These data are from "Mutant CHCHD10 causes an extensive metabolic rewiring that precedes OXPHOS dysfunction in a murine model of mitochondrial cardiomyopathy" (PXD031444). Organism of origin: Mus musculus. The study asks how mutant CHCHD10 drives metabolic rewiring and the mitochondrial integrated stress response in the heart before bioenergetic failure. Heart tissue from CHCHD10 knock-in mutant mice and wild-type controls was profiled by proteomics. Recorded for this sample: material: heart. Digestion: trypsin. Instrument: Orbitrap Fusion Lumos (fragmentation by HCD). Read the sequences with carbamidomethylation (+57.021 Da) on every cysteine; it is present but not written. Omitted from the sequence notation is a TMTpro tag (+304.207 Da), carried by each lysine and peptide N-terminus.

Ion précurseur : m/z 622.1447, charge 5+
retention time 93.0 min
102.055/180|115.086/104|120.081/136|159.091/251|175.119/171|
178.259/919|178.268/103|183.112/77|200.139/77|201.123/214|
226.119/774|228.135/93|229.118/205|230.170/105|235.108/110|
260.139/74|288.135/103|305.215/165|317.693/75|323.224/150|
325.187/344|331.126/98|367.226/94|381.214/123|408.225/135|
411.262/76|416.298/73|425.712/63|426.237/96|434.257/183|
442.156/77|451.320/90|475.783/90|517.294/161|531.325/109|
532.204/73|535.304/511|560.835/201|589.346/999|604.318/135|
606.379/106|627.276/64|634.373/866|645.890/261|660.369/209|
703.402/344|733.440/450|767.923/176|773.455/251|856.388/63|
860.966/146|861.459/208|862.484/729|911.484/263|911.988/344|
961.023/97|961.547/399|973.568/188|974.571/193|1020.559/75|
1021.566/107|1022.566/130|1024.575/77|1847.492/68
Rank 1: ETVVEVPQVTWEDIGGLEDVKR - high
Modified residues: only the fixed ones
Protein's organism: Mus musculus
Order not shown by the fragments: P7-Q8, G16-L17, D19-K21
Labelled peaks:
175.119,y1
411.262,y4 2+
475.783,y5 2+
560.835,y7 2+
589.346,y8 2+
645.890,y9 2+
703.402,y10 2+
767.923,y11 2+
860.966,y12 2+
911.484,y13 2+
961.023,y14 2+
434.257,b1
535.304,b2
634.373,b3
733.440,b4
862.484,b5
961.547,b6
517.294,b2-H2O
606.379,a3
183.112,internal TV-H2O
200.139,internal QV-CO
201.123,internal TV
226.119,internal PQ
228.135,internal QV
229.118,internal VE
260.139,internal TW-CO
288.135,internal TW
325.187,internal VPQ
426.237,internal PQVT
532.204,internal TWED
102.055,imm. E
159.091,imm. W
305.215,intact tag
911.988,y13 2+ iso1